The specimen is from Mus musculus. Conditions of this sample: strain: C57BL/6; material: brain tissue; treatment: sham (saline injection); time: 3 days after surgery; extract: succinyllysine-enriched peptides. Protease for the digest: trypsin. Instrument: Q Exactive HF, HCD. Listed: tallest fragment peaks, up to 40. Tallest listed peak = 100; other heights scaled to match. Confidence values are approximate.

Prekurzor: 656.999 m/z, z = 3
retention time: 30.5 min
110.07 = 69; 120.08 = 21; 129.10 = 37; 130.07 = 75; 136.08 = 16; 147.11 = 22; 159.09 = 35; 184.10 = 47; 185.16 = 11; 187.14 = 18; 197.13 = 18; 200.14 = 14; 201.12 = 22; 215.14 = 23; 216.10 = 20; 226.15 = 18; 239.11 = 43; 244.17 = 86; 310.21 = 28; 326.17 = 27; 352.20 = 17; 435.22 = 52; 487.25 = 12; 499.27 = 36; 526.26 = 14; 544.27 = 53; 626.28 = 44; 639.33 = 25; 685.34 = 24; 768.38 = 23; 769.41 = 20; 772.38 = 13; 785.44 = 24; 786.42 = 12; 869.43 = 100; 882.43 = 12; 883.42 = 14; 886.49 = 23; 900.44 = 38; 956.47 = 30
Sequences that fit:
1. HTIFWTNLSPK(succ)GGGEPK	90%
Formula: C90H133N23O27
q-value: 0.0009
Protein's organism: Mus musculus
Precursor neutral mass: 1967.975 Da
Cleavage: one end was not made by the enzyme
Order taken from the database: H1-T2, T6-N7, G13-E15
Peak assignments: 147.11 -> y_1, 244.17 -> y_2, 487.25 -> y_5, 544.27 -> y_6, 772.38 -> y_7, 869.43 -> y_8, 435.22 -> y_8^2, 956.47 -> y_9, 239.11 -> b_2, 352.20 -> b_3, 499.27 -> b_4, 685.34 -> b_5, 900.44 -> b_7, 129.10 -> y_1-H2O, 226.15 -> y_2-H2O, 526.26 -> y_6-H2O, 768.38 -> b_6-H2O, 882.43 -> b_7-H2O, 187.14 -> TI-CO internal, 197.13 -> TI-H2O internal, 201.12 -> LS internal, 215.14 -> TI internal, 216.10 -> TN internal, 326.17 -> PK(succ) internal, 626.28 -> PK(succ)GGGE internal, 110.07 -> immonium H, 120.08 -> immonium F, 159.09 -> immonium W, 883.42 -> b_7-H2O 13C